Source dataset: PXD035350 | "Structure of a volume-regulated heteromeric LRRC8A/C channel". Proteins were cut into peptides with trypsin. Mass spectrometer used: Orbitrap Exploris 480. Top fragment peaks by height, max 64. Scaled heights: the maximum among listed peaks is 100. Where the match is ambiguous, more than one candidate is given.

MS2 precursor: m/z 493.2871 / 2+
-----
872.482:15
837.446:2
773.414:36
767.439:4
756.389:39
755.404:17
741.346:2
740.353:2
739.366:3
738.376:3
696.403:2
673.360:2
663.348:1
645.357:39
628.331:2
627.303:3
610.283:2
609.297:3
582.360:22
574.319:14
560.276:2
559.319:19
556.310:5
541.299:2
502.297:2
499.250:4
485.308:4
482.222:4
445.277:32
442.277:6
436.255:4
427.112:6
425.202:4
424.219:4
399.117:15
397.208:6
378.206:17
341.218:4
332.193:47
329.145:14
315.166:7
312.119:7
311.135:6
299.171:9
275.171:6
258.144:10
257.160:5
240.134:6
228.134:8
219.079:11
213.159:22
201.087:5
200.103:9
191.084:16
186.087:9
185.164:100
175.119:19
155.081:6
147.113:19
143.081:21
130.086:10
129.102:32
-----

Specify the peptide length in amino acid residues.
9 amino acid residues.

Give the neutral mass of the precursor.
984.560 Da, calculated as (m/z − 1.00728) × 2.

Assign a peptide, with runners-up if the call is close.
IVQAEIGQK
Confidence in the match: near certain
Could also be: none found

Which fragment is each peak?
a2 185.164, y3 332.193, y7-NH3 756.389, y6 645.357, y7 773.414, y1-H2O 129.102, y4 445.277, b2 213.159, y1 147.113, y7-H2O 2+ 378.206, y7-H2O 755.404, y8 872.482, internal-QAE 329.145, y5 574.319, y2-NH3 258.144, y1-NH3 130.086, internal-GQ 186.087, internal-VQA 299.171, internal-QA 200.103, internal-VQ 228.134, y3-NH3 315.166, internal-QAE-H2O 311.135, y2 275.171, y2-H2O 257.160, y5-H2O 556.310, internal-AE 201.087, b3 341.218, b5 541.299, y6-NH3 628.331